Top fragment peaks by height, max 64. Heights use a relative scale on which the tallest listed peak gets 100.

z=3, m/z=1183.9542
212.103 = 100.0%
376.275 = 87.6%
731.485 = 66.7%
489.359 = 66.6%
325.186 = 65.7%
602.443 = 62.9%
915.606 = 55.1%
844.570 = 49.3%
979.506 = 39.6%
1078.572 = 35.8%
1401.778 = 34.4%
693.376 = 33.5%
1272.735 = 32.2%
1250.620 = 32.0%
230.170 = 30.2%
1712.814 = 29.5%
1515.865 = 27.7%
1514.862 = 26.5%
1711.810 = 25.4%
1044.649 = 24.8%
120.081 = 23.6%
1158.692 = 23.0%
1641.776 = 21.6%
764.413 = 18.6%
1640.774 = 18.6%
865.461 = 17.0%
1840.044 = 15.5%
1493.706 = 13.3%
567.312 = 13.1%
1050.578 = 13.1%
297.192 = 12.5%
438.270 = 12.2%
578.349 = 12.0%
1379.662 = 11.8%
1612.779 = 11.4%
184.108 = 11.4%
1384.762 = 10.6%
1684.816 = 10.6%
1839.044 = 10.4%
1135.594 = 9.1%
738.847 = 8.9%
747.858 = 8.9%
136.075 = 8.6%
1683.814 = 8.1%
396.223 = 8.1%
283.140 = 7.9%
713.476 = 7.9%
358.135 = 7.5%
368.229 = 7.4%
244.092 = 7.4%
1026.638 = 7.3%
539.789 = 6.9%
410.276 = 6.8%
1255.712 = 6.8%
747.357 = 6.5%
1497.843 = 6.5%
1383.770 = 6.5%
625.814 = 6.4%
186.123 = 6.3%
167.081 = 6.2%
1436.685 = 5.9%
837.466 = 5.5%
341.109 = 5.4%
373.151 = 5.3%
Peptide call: YGK(tmt)DATNVGDEGGFAPNILENNEALELLK(tmt)
Match confidence: secure
Mods: a TMT 6/10/11-plex tag on K3 and a TMT 6/10/11-plex tag on K29
Cleavages seen: 24 of 28
Taxon: Mus musculus
Ions assigned:
376.275: y1
489.359: y2
602.443: y3
731.485: y4
844.570: y5
915.606: y6
1044.649: y7
1158.692: y8
1272.735: y9
1401.778: y10
1514.862: y11
1839.044: y14
578.349: b3
693.376: b4
764.413: b5
865.461: b6
979.506: b7
1078.572: b8
539.789: b8 2+
1135.594: b9
1250.620: b10
625.814: b10 2+
1379.662: b11
1436.685: b12
1493.706: b13
747.357: b13 2+
1640.774: b14
1711.810: b15
713.476: y4-H2O
1026.638: y7-H2O
1255.712: y9-NH3
1383.770: y10-H2O
1384.762: y10-NH3
1497.843: y11-NH3
738.847: b13-NH3 2+
837.466: a6
1050.578: a8
1612.779: a14
1683.814: a15
184.108: int(PN-CO)
212.103: int(PN)
244.092: int(EN)
283.140: int(APN)
325.186: int(PNI)
358.135: int(ENN)
396.223: int(APNI)
438.270: int(PNIL)
567.312: int(PNILE)
120.081: immonium F
136.075: immonium Y
230.170: intact tag
747.858: b13 2+ isotope
1515.865: y11 isotope
1641.776: b14 isotope
1684.816: a15 isotope
1712.814: b15 isotope
1840.044: y14 isotope

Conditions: organism=Mus musculus. Experimental condition: strain: C57BL/6N; sex: male and female mixed in TMT set. Proteins were subjected to digestion with trypsin. Recorded with HCD fragmentation (instrument: Orbitrap Exploris 240).